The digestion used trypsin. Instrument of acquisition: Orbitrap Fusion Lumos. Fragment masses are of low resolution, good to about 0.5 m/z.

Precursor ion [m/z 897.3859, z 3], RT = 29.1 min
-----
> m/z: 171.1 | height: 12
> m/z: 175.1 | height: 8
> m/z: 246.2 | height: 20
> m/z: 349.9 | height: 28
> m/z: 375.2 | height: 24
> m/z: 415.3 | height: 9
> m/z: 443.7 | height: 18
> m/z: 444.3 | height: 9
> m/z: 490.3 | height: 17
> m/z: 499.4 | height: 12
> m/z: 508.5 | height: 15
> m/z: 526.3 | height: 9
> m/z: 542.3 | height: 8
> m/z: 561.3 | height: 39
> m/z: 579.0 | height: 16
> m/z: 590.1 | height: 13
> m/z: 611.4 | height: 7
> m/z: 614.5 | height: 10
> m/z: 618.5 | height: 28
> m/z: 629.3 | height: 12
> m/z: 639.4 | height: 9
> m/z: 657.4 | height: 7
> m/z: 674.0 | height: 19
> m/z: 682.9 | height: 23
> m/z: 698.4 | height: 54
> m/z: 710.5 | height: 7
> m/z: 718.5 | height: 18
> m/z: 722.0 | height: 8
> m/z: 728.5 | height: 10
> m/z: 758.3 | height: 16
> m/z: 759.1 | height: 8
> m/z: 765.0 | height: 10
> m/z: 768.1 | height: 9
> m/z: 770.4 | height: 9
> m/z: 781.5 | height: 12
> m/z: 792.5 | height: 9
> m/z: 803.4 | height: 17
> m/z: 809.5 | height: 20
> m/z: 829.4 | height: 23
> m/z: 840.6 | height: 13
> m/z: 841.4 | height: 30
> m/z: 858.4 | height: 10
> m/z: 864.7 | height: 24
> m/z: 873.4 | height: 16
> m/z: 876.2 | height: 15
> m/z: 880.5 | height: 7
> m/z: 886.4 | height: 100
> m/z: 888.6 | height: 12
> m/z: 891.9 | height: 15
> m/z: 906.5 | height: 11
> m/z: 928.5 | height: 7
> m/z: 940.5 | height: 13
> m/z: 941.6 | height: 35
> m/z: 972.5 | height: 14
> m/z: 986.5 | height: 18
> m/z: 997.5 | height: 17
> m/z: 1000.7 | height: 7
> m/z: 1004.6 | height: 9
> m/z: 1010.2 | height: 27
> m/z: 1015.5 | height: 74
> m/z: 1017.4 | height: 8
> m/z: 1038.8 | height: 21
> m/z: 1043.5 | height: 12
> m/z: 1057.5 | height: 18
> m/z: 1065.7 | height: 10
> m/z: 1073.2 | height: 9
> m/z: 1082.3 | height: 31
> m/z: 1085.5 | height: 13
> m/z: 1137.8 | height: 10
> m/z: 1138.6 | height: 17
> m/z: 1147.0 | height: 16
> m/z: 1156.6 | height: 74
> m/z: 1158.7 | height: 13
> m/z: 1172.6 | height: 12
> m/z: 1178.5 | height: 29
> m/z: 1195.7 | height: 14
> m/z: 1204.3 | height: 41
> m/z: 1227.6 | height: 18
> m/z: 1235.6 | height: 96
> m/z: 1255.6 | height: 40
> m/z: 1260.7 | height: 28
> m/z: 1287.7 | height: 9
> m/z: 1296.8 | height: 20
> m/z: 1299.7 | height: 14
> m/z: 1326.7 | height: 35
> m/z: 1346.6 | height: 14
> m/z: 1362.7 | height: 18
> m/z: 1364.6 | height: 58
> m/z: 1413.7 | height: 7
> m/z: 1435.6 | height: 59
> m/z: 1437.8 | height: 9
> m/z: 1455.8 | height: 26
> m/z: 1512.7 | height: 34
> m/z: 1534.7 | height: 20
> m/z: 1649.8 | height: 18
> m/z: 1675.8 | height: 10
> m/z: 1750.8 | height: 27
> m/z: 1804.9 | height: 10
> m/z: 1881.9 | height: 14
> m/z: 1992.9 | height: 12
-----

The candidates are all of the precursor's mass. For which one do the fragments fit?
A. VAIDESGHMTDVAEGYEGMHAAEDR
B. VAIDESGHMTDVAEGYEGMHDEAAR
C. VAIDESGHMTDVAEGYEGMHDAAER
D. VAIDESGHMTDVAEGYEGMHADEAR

Answer: D
Count of matched b and y ions: 45 for A, 45 for B, 46 for C and 48 for D.

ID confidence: very high
Fragment annotation: 886.4: y8; 1235.6: y11; 1015.5: y9; 1156.6: b11; 1435.6: y13; 1364.6: y12; 698.4: y6; 1204.3: y22^2; 1255.6: b12; 561.3: y5; 941.6: y17^2; 1326.7: b13; 1512.7: b15; 1082.3: y20^2; 1178.5: y10; 1260.7: y23^2; 618.5: y11^2; 349.9: y6^2; 1750.8: y16; 1010.2: y18^2; 1455.8: b14; 864.7: y24^3; 375.2: y3; 682.9: y12^2; 829.4: y7; 1038.8: y19^2; 809.5: b8; 1534.7: y14; 246.2: y2; 674.0: y18^3 or y12-18^2; 1649.8: y15; 718.5: y13^2; 490.3: y4; 803.4: y22^3; 579.0: b11^2; 876.2: y16^2; 508.5: y9^2; 1881.9: y17; 1346.6: y12-18; 590.1: y10^2; 940.5: b9; 1158.7: b22^2; 781.5: a8; 171.1: b2; 1992.9: b19; 765.0: y21^3; 728.5: b14^2; 1065.7: b20^2; 1675.8: b16; 1804.9: b17; 1073.2: y20-18^2; 415.3: y7^2; 768.1: y14^2; 175.1: y1; 722.0: y20^3